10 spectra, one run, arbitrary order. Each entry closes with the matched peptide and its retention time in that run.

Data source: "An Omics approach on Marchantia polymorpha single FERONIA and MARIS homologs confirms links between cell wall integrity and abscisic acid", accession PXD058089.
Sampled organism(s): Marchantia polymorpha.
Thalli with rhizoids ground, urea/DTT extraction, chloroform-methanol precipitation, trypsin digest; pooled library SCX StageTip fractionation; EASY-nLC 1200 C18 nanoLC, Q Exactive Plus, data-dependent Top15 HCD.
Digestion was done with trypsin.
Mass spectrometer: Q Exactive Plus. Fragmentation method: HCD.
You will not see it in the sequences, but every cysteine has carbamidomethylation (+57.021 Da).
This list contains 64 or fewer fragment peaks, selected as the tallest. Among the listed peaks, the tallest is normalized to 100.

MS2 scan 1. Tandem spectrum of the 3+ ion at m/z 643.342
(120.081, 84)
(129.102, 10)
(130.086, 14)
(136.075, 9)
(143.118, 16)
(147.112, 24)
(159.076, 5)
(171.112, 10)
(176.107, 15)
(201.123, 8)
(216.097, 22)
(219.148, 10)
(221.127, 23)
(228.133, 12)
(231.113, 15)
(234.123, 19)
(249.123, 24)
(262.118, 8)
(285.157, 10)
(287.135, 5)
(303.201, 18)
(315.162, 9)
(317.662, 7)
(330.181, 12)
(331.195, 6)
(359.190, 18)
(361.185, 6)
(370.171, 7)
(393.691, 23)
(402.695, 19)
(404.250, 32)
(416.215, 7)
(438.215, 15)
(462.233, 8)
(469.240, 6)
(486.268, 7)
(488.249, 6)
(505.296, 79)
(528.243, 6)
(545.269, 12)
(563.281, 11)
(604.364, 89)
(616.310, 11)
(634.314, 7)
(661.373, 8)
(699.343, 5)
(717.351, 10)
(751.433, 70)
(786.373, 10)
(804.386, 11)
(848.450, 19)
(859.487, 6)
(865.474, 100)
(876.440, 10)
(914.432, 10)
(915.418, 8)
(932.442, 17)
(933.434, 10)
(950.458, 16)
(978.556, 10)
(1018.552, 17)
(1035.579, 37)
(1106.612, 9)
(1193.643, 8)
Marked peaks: 147.112 (y1) | 303.201 (y3) | 404.250 (y4) | 505.296 (y5) | 604.364 (y6) | 751.433 (y7) | 865.474 (y8) | 978.556 (y9) | 1035.579 (y10) | 1106.612 (y11) | 1193.643 (y12) | 249.123 (b2) | 462.233 (b4) | 563.281 (b5) | 634.314 (b6) | 950.458 (b10) | 129.102 (y1-H2O) | 130.086 (y1-NH3) | 848.450 (y8-NH3) | 1018.552 (y10-NH3) | 231.113 (b2-H2O) | 330.181 (b3-H2O) | 545.269 (b5-H2O) | 616.310 (b6-H2O) | 717.351 (b7-H2O) | 804.386 (b8-H2O) | 932.442 (b10-H2O) | 933.434 (b10-NH3) | 221.127 (a2) | 143.118 (GL-CO internal) | 159.076 (SA internal) | 171.112 (GL internal) | 201.123 (TV internal) | 216.097 (NT internal) | 228.133 (LN internal) | 234.123 (NF-CO internal) | 262.118 (NF internal) | 285.157 (GLN internal) | 287.135 (NTA internal) | 359.190 (VTTG internal) | 361.185 (NFV internal) | 416.215 (TVNT internal) | 120.081 (Imm-F)
Likeliest peptide: FTVNTATSAGLNFVTTGVK - 99%
RT (min): 85.0

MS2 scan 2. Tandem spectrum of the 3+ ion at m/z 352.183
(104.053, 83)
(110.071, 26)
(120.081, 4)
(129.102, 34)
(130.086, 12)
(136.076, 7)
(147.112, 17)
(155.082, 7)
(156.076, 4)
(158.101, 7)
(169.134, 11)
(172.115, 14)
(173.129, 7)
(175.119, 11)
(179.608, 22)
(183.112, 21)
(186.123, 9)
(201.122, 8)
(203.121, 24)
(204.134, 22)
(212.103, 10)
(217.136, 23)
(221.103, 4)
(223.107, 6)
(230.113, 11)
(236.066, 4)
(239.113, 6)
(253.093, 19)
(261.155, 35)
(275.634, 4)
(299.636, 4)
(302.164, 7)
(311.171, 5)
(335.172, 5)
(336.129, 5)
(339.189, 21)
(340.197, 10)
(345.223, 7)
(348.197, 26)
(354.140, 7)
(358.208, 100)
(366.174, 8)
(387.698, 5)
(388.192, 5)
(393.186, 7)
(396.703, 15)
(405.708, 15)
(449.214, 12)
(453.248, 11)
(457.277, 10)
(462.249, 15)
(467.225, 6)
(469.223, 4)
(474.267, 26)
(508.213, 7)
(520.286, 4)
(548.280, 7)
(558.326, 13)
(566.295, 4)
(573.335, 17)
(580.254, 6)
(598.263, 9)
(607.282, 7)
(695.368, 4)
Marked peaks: 147.112 (y1) | 204.134 (y2) | 261.155 (y3) | 358.208 (y4) | 179.608 (y4^2+) | 457.277 (y5) | 558.326 (y6) | 348.197 (y7^2+) | 405.708 (y8^2+) | 462.249 (y9^2+) | 598.263 (b5) | 299.636 (b5^2+) | 129.102 (y1-H2O) | 130.086 (y1-NH3) | 186.123 (y2-H2O) | 340.197 (y4-H2O) | 339.189 (y7-H2O^2+) | 396.703 (y8-H2O^2+) | 453.248 (y9-H2O^2+) | 580.254 (b5-H2O) | 217.136 (a2) | 155.082 (PG internal) | 173.129 (TV-CO internal) | 183.112 (TV-H2O internal) | 201.122 (TV internal) | 212.103 (PGG internal) | 221.103 (HT-H2O internal) | 239.113 (HT internal) | 253.093 (DH internal) | 311.171 (VPGG internal) | 336.129 (DHT-H2O internal) | 354.140 (DHT internal) | 366.174 (LDH internal) | 467.225 (LDHT internal) | 104.053 (Imm-M) | 110.071 (Imm-H)
Likeliest peptide: MLDHTVPGGK - 99%
RT (min): 27.5

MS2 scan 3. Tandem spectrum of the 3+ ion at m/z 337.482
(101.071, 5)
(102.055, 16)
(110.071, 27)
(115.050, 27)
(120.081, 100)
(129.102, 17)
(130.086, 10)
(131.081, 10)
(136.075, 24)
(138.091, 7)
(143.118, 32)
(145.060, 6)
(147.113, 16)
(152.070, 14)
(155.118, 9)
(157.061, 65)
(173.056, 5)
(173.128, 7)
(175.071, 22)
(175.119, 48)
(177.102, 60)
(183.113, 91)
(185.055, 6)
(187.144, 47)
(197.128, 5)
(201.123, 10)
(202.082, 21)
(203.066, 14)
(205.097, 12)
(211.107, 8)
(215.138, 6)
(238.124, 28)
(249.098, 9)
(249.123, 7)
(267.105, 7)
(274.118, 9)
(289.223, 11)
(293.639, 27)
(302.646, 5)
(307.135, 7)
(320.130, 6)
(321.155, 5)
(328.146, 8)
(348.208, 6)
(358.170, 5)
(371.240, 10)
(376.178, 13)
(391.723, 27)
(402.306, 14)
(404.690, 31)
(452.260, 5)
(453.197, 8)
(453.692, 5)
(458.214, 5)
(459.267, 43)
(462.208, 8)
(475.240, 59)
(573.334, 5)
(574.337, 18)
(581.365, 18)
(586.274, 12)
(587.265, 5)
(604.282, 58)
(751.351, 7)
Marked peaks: 175.119 (y1) | 475.240 (y3) | 238.124 (y3^2+) | 604.282 (y4) | 302.646 (y4^2+) | 751.351 (y5) | 376.178 (y5^2+) | 404.690 (y6^2+) | 462.208 (y7^2+) | 203.066 (b2) | 321.155 (y2-NH3) | 458.214 (y3-NH3) | 586.274 (y4-H2O) | 293.639 (y4-H2O^2+) | 453.197 (y7-H2O^2+) | 453.692 (y7-NH3^2+) | 185.055 (b2-H2O) | 175.071 (a2) | 145.060 (DG-CO internal) | 173.056 (DG internal) | 177.102 (GF-CO internal) | 205.097 (GF internal) | 102.055 (Imm-E) | 110.071 (Imm-H) | 120.081 (Imm-F) | 136.075 (Imm-Y)
Likeliest peptide: SDGFEHYR - 99%
RT (min): 25.4

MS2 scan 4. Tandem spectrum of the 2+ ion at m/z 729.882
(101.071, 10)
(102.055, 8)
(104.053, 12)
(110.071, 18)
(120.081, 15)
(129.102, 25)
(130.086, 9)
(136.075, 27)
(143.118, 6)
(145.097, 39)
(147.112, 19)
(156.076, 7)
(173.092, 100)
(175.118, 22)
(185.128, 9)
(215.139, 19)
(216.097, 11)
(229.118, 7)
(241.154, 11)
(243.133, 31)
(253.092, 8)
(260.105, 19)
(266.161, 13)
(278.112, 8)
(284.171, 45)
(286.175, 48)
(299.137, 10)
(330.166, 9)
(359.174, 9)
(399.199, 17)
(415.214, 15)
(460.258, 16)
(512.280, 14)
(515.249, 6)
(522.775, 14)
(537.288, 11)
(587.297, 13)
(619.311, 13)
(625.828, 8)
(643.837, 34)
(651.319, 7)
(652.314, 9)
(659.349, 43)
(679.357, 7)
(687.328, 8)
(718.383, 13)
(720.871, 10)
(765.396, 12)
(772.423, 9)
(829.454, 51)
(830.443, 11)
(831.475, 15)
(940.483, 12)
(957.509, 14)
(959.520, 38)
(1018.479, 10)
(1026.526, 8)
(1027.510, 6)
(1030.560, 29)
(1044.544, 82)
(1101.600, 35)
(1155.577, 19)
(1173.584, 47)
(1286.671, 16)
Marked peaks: 147.112 (y1) | 284.171 (y2) | 399.199 (y3) | 512.280 (y4) | 659.349 (y5) | 829.454 (y7) | 957.509 (y8) | 1044.544 (y9) | 522.775 (y9^2+) | 1173.584 (y10) | 587.297 (y10^2+) | 1286.671 (y11) | 643.837 (y11^2+) | 679.357 (y12^2+) | 173.092 (b2) | 286.175 (b3) | 415.214 (b4) | 687.328 (b7) | 129.102 (y1-H2O) | 130.086 (y1-NH3) | 266.161 (y2-H2O) | 940.483 (y8-NH3) | 1026.526 (y9-H2O) | 1027.510 (y9-NH3) | 1155.577 (y10-H2O) | 145.097 (a2) | 720.871 (parent-H2O^2+) | 185.128 (AL internal) | 215.139 (LE-CO internal) | 216.097 (SQ internal) | 229.118 (LD internal) | 243.133 (LE internal) | 253.092 (DH internal) | 330.166 (LES internal) | 101.071 (Imm-Q) | 102.055 (Imm-E) | 110.071 (Imm-H) | 120.081 (Imm-F)
Likeliest peptide: TALESQGIFLDHK - 99%
Looks chimeric with: GAMVAAGALVTQNTR (2+, m/z 730.39): 175.118 (y1) | 260.105 (b3) | 359.174 (b4) | 619.311 (y5) | 718.383 (y6) | 959.520 (y9) | 1030.560 (y10) | 1101.600 (y11)
RT (min): 62.9

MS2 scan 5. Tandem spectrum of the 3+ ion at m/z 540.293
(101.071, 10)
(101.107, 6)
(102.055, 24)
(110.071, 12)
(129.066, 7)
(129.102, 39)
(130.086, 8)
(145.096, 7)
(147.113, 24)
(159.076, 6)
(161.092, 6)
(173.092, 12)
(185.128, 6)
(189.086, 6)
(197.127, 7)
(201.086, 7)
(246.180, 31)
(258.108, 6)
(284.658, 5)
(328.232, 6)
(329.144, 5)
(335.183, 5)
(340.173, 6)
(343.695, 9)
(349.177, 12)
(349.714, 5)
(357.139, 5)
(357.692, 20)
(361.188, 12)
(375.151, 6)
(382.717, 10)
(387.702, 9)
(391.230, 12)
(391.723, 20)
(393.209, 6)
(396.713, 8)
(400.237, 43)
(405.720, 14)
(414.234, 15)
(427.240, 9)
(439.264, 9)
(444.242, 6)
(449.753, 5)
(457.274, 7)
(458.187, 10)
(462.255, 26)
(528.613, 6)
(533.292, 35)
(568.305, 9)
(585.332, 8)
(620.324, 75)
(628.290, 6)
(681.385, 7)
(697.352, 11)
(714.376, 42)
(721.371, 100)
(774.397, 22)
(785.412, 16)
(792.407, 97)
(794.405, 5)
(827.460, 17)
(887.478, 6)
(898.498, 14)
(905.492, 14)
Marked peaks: 147.113 (y1) | 246.180 (y2) | 462.255 (y4) | 533.292 (y5) | 620.324 (y6) | 721.371 (y7) | 361.188 (y7^2+) | 792.407 (y8) | 905.492 (y9) | 129.102 (b2^2+) | 328.232 (b3) | 457.274 (b4) | 585.332 (b5) | 714.376 (b6) | 357.692 (b6^2+) | 827.460 (b7) | 414.234 (b7^2+) | 898.498 (b8) | 449.753 (b8^2+) | 130.086 (y1-NH3) | 444.242 (y4-H2O) | 774.397 (y8-H2O) | 387.702 (y8-H2O^2+) | 887.478 (y9-H2O) | 439.264 (b4-H2O) | 568.305 (b5-NH3) | 284.658 (b5-NH3^2+) | 697.352 (b6-NH3) | 349.177 (b6-NH3^2+) | 405.720 (b7-NH3^2+) | 101.107 (a1) | 145.096 (AT-CO internal) | 159.076 (SA internal) | 161.092 (TS-CO internal) | 173.092 (AT internal) | 185.128 (LA internal) | 189.086 (TS internal) | 201.086 (AE internal) | 258.108 (EQ internal) | 329.144 (AEQ internal) | 375.151 (SASE internal) | 458.187 (AEQE internal) | 101.071 (Imm-Q) | 102.055 (Imm-E)
Likeliest peptide: KKAEQELATSASEVK - 99%
RT (min): 27.3

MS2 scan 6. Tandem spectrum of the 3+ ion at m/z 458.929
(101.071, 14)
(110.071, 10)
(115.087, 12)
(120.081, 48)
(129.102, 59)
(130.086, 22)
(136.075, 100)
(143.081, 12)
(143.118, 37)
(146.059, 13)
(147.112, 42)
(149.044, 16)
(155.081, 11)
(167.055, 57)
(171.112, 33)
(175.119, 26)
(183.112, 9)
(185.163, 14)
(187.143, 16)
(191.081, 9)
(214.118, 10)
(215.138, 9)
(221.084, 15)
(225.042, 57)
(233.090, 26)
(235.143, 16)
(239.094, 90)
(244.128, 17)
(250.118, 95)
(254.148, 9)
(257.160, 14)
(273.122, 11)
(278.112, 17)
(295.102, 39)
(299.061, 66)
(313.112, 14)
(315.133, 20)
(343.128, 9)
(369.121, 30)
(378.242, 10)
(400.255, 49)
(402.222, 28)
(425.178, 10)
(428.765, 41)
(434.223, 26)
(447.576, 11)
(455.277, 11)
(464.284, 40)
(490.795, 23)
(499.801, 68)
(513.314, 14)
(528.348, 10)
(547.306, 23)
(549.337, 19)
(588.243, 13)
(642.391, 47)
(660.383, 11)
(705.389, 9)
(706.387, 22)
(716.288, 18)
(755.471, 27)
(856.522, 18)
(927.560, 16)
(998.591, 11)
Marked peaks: 147.112 (y1) | 400.255 (y4) | 528.348 (y5) | 642.391 (y6) | 755.471 (y7) | 378.242 (y7^2+) | 856.522 (y8) | 428.765 (y8^2+) | 927.560 (y9) | 464.284 (y9^2+) | 998.591 (y10) | 499.801 (y10^2+) | 549.337 (y11^2+) | 278.112 (b2) | 129.102 (y1-H2O) | 130.086 (y1-NH3) | 455.277 (y9-H2O^2+) | 490.795 (y10-H2O^2+) | 250.118 (a2) | 244.128 (AAT internal) | 254.148 (PGV internal) | 136.075 (Imm-Y)
Likeliest peptide: NYVAATINKPGVK - 99%
Looks chimeric with: GHETYQIIGTEK (3+, m/z 459.23): 425.178 (b4) | 434.223 (y4) | 547.306 (y5) | 588.243 (b5)
RT (min): 40.4

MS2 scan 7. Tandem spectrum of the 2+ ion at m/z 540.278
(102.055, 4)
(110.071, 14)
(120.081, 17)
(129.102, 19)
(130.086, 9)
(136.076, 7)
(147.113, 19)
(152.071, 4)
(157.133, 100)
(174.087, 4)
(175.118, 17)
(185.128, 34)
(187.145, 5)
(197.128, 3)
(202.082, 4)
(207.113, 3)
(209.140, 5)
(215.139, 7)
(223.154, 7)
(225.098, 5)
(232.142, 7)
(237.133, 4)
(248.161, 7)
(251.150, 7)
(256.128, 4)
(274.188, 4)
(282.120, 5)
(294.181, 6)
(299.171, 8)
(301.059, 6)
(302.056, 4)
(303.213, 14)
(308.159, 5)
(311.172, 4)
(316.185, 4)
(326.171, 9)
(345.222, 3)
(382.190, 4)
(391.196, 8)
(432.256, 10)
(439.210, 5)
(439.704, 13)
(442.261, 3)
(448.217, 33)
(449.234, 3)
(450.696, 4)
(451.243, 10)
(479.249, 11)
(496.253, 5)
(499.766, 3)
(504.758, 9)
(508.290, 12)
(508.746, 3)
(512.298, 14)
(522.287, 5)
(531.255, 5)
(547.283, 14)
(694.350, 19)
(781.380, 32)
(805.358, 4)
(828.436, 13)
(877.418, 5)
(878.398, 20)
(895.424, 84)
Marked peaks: 175.118 (y1) | 303.213 (y2) | 432.256 (y3) | 547.283 (y4) | 694.350 (y5) | 781.380 (y6) | 391.196 (y6^2+) | 895.424 (y7) | 448.217 (y7^2+) | 504.758 (y8^2+) | 185.128 (b2) | 299.171 (b3) | 382.190 (y6-H2O^2+) | 877.418 (y7-H2O) | 878.398 (y7-NH3) | 439.210 (y7-H2O^2+) | 439.704 (y7-NH3^2+) | 157.133 (a2) | 174.087 (NS-CO internal) | 202.082 (NS internal) | 102.055 (Imm-E) | 120.081 (Imm-F)
Likeliest peptide: AINSFDEKR - 99%
RT (min): 22.2

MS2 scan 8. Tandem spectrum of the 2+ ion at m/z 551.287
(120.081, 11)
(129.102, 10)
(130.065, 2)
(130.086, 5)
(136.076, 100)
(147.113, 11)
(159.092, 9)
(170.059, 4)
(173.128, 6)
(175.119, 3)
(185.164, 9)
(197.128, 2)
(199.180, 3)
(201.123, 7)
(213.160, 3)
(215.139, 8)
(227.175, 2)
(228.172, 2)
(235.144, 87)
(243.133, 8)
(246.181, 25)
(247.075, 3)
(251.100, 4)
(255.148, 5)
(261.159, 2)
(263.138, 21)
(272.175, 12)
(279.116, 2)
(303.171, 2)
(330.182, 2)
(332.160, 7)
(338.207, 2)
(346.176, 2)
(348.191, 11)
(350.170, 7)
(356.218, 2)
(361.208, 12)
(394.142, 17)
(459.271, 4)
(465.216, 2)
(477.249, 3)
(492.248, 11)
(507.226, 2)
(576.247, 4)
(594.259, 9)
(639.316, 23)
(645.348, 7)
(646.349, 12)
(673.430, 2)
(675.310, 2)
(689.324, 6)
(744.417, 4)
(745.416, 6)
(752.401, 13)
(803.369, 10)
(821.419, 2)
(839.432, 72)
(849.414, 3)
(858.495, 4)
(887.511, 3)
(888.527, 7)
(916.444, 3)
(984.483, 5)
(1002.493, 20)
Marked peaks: 147.113 (y1) | 246.181 (y2) | 361.208 (y3) | 492.248 (y4) | 639.316 (y5) | 752.401 (y6) | 839.432 (y7) | 1002.493 (y8) | 263.138 (b2) | 350.170 (b3) | 129.102 (y1-H2O) | 130.086 (y1-NH3) | 228.172 (y2-H2O) | 821.419 (y7-H2O) | 984.483 (y8-H2O) | 332.160 (b3-H2O) | 235.144 (a2) | 173.128 (SL-CO internal) | 201.123 (SL internal) | 247.075 (MD internal) | 251.100 (YS internal) | 261.159 (LF internal) | 279.116 (FM internal) | 330.182 (SLF-H2O internal) | 348.191 (SLF internal) | 394.142 (FMD internal) | 507.226 (LFMD internal) | 120.081 (Imm-F) | 136.076 (Imm-Y)
Likeliest peptide: VYSLFMDVK - 99%
RT (min): 80.2

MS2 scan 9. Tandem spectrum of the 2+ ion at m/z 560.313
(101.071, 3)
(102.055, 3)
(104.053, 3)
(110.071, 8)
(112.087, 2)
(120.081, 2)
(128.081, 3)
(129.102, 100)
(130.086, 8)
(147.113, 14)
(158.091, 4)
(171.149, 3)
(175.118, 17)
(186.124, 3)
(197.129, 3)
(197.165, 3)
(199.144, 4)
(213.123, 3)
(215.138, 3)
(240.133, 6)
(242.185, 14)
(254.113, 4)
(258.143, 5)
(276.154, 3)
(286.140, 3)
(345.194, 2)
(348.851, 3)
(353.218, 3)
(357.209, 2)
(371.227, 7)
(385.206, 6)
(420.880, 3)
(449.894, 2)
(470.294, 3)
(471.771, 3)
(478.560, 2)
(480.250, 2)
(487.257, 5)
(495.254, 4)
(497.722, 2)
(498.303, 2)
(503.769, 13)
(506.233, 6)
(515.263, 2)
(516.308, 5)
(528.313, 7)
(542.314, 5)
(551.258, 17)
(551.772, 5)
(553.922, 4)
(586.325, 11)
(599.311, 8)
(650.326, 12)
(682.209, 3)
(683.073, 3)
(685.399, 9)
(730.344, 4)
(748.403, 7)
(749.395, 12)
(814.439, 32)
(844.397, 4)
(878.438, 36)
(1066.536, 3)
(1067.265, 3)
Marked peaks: 175.118 (y1) | 551.258 (y4) | 650.326 (y5) | 749.395 (y6) | 878.438 (y7) | 503.769 (y8^2+) | 242.185 (b2) | 371.227 (b3) | 470.294 (b4) | 158.091 (y1-NH3) | 487.257 (y4-CH4SO) | 586.325 (y5-CH4SO) | 685.399 (y6-CH4SO) | 814.439 (y7-CH4SO) | 471.771 (y8-CH4SO^2+) | 495.254 (y8-NH3^2+) | 353.218 (b3-H2O) | 528.313 (parent-CH4SO^2+) | 357.209 (KEV internal) | 101.071 (Imm-Q) | 102.055 (Imm-E) | 104.053 (Imm-M) | 112.087 (Imm-R-NH3)
Likeliest peptide: LKEVVTQM[+15.9949]R - 99%
RT (min): 19.9

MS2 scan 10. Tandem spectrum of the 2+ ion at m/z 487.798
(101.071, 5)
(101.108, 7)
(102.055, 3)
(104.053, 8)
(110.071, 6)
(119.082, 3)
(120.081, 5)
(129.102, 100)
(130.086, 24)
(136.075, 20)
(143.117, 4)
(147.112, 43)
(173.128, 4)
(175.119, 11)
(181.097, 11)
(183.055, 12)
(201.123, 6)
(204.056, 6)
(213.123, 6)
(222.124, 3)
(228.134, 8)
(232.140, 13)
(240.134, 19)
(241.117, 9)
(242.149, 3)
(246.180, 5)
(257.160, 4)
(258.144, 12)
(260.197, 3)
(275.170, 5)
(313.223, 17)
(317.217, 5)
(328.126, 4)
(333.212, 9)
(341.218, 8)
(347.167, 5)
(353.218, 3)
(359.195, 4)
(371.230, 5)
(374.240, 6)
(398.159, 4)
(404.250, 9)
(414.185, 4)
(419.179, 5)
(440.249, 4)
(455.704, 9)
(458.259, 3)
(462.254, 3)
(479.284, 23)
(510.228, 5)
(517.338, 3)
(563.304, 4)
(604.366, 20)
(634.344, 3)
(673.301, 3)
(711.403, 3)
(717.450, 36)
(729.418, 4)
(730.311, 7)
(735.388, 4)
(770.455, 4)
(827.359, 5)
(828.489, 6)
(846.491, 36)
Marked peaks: 147.112 (y1) | 246.180 (y2) | 333.212 (y3) | 404.250 (y4) | 517.338 (y5) | 604.366 (y6) | 717.450 (y7) | 846.491 (y8) | 258.144 (b2) | 371.230 (b3) | 458.259 (b4) | 729.418 (b7) | 828.489 (b8) | 129.102 (y1-H2O) | 130.086 (y1-NH3) | 240.134 (b2-H2O) | 241.117 (b2-NH3) | 353.218 (b3-H2O) | 440.249 (b4-H2O) | 711.403 (b7-H2O) | 101.108 (a1) | 479.284 (parent-NH3^2+) | 173.128 (IS-CO internal) | 201.123 (IS internal) | 359.195 (SIAS internal) | 102.055 (Imm-E)
Likeliest peptide: KEISIASVK - 99%
RT (min): 32.4